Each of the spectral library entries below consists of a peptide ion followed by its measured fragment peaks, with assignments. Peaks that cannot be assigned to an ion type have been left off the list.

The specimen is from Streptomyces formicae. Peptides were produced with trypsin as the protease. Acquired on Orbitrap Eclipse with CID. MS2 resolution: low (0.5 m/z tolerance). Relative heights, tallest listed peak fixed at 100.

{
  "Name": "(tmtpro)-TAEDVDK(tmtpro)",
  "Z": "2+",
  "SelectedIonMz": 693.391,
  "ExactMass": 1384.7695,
  "msms": {"451.33": [92, "y1"],"566.38": [13, "y2"],"665.44": [58, "y3"],"684.39": [100, "parent-H2O 2+"],"721.38": [43, "b4"],"780.51": [14, "y4"],"935.43": [84, "b6"],"962.47": [14, "y6-H2O"],"980.57": [22, "y6"]}
}
Posterior probability: 99%